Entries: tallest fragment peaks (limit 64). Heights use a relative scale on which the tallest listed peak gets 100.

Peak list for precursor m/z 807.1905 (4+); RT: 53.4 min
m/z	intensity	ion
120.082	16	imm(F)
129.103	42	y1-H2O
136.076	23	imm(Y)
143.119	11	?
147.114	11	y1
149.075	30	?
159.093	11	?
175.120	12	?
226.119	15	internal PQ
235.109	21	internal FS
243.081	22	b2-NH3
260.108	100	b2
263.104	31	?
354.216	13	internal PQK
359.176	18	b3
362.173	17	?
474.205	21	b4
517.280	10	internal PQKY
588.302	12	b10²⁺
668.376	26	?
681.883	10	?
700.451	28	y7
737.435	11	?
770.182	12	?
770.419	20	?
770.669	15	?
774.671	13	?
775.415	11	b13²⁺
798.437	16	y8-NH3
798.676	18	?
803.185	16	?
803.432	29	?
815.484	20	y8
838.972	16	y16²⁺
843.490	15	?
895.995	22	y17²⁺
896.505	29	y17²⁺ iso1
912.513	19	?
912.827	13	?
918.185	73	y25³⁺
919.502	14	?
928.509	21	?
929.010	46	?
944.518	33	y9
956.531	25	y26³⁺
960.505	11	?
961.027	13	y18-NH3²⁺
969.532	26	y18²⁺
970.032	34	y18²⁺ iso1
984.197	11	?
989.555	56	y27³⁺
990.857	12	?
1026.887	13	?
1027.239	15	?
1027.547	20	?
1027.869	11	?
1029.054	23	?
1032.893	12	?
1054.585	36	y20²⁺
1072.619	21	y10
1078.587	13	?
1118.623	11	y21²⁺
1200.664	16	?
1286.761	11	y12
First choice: MQVDPQKYKGIFNGFSVTLKEDGVRGLAK
Chance of being right: 0.99
PTMs: none
Elemental formula: C145H233N39O42S
Theoretical neutral mass: 3224.7016 Da
Mass error: +9.7 ppm
Cleavages seen: 15 of 28
From protein: Solute carrier family 25 member 3 (SLC25A3, Q00325)
Organism: Homo sapiens
Precursor neutral mass: 3224.733 Da

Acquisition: Biological source: Homo sapiens. Proteins were digested with trypsin. Fragmentation technique: HCD.